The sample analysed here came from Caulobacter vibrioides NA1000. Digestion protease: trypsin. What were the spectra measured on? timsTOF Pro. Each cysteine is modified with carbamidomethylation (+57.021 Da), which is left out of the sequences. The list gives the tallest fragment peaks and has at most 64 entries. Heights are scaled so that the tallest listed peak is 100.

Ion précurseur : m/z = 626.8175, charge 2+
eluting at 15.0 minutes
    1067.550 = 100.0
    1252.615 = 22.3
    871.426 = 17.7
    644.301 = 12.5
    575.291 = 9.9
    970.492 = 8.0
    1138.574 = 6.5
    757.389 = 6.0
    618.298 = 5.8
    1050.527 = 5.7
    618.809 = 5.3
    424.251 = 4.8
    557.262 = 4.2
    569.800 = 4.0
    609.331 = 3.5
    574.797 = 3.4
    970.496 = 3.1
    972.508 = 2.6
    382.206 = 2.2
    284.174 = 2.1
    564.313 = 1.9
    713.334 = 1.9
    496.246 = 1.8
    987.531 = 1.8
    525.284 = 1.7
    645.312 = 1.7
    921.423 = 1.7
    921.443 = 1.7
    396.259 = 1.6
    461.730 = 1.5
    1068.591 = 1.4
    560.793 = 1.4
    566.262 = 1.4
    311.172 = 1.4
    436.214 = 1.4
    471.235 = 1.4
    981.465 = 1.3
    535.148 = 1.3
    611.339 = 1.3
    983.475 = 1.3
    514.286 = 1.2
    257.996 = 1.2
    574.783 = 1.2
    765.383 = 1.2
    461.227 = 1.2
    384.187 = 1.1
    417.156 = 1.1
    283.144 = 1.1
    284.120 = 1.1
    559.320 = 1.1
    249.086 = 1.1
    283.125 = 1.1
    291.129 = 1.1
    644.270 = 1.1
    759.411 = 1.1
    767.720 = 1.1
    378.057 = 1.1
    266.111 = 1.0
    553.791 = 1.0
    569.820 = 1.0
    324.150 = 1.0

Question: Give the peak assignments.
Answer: 284.174 -> y2, 557.262 -> y5, 644.301 -> y6, 757.389 -> y7, 871.426 -> y8, 436.214 -> y8++, 970.496 -> y9, 1067.550 -> y10, 1138.574 -> y11, 569.800 -> y11++, 283.144 -> b3, 382.206 -> b4, 496.246 -> b5, 609.331 -> b6, 1050.527 -> y10-NH3, 560.793 -> y11-H2O++, 266.111 -> b3-NH3, 765.383 -> b8-H2O, 618.298 -> precursor-NH3++, 311.172 -> int. PVN

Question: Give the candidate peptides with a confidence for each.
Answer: NAPVNLSSDAHK, probability 0.99

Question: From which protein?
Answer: Probable coniferyl aldehyde dehydrogenase (calB, Q9A777), residues 2 to 13.

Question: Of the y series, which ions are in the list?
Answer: y2, y5, y6, y7, y8, y9, y10 and y11.

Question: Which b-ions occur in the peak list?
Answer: b3, b4, b5 and b6.

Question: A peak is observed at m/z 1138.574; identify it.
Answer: The signal at m/z 1138.574 corresponds to y11, namely the last 11 residues (APVNLSSDAHK), charge 1+.